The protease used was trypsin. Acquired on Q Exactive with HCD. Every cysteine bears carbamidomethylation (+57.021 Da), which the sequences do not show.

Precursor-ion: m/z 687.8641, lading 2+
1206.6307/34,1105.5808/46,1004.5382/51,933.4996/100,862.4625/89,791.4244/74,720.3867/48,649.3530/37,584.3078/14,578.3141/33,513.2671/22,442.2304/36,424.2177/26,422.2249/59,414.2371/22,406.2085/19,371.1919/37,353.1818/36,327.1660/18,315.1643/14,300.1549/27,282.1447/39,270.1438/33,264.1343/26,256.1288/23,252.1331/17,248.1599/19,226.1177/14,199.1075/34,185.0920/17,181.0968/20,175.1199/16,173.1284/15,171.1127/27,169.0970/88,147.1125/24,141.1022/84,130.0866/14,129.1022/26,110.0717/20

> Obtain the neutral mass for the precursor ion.
From (m/z − 1.00728) × 2 we get 1373.714 Da.

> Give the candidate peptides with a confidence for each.
APTTAAAAAAGVSSTK
Confidence in the match: secure
Lower-ranked matches: n/a

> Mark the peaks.
- 129.1022: y1-18
- 130.0866: y1-17
- 141.1022: a2
- 147.1125: y1
- 169.0970: b2
- 171.1127: int. PT-28
- 181.0968: int. PT-18
- 199.1075: int. PT
- 248.1599: y2
- 252.1331: b3-18
- 270.1438: b3
- 282.1447: int. PTT-18
- 300.1549: int. PTT
- 315.1643: int. TAAA
- 353.1818: b4-18
- 371.1919: b4
- 414.2371: a5
- 422.2249: y4
- 424.2177: b5-18
- 442.2304: b5
- 513.2671: b6
- 578.3141: y6
- 584.3078: b7
- 649.3530: y7
- 720.3867: y8
- 791.4244: y9
- 862.4625: y10
- 933.4996: y11
- 1004.5382: y12
- 1105.5808: y13
- 1206.6307: y14

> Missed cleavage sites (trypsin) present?
Zero.

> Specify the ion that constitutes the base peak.
m/z 933.4996: y11, the last 11 residues (AAAAAGVSSTK), charge 1+.

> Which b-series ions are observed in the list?
b2, b3, b4, b5, b6 and b7.

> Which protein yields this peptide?
Melanoma-associated antigen B2 (MAGEB2, O15479), residues 65 to 80.